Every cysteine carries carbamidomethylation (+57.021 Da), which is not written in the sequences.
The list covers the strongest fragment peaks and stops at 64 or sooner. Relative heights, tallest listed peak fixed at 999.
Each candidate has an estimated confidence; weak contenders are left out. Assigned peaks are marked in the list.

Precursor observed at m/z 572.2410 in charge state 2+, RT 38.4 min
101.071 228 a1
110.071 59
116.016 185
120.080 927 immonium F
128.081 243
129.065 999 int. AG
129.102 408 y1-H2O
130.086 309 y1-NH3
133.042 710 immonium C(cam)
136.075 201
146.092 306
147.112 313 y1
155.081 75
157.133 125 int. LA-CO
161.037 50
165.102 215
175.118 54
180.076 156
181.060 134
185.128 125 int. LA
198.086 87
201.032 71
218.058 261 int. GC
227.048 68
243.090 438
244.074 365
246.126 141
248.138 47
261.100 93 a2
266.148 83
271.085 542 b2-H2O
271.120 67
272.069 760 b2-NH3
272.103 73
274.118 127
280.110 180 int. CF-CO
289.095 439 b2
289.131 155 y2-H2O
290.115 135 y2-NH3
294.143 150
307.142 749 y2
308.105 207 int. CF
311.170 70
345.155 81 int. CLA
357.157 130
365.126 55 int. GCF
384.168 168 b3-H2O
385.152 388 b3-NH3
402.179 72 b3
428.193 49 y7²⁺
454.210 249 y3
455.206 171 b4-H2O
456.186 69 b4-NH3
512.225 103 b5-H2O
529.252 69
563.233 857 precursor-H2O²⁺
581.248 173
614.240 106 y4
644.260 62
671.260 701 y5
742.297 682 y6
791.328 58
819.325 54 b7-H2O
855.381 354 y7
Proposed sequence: QCLAGCFCK [0.99]
PTMs: only the fixed ones | Bonds covered: 7 of 8 | Residues the ladder does not order: Q1-C2

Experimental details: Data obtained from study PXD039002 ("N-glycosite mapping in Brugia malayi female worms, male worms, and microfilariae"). The sample was prepared from Brugia malayi. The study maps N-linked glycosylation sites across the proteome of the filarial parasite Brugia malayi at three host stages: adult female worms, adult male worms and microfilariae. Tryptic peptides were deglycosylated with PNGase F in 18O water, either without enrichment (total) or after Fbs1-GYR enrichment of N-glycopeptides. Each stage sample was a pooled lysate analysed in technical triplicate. Recorded for this sample: material: microfilariae; time: microfilariae; treatment: PNGase F deglycosylation in 18O water; extract: total tryptic peptides (no enrichment). Peptides were generated by digestion with trypsin. Instrument: Q Exactive (fragmentation by HCD).